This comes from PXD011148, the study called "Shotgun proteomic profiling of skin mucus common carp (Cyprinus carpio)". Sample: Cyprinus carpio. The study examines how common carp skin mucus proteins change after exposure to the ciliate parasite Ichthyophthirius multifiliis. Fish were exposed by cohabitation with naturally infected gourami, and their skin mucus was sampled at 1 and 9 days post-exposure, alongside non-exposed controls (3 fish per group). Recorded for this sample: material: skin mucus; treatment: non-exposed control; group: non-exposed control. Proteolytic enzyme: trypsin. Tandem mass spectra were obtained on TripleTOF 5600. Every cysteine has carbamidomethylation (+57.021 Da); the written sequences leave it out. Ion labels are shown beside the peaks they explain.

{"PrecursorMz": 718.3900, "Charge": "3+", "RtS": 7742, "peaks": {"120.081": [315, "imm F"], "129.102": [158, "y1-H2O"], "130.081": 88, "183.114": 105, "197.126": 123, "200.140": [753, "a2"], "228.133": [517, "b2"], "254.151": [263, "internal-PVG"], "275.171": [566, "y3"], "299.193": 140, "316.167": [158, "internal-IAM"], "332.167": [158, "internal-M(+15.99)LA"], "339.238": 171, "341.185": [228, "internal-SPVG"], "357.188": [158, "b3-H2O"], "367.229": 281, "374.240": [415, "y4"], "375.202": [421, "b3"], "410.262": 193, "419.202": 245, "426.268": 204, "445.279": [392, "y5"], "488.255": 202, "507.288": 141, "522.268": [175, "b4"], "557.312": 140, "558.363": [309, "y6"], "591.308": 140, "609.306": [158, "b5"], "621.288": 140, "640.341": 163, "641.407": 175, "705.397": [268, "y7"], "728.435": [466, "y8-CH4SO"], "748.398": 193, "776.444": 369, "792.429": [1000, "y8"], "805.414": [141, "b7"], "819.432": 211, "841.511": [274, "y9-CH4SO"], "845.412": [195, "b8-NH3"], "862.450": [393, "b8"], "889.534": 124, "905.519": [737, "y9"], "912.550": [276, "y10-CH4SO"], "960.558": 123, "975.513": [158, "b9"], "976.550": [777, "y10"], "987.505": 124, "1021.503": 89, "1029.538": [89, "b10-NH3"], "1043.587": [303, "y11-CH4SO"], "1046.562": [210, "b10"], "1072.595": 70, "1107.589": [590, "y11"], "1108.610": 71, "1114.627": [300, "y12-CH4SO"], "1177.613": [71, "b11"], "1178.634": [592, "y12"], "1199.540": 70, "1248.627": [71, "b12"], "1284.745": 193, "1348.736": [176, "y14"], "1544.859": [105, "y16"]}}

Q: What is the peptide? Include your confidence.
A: NIFFSPVGIAMALSM(+15.99)LAVGAK
P(correct): 99%
Close rivals: none close

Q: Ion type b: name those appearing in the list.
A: b2, b3, b4, b5, b7, b8, b9, b10, b11 and b12.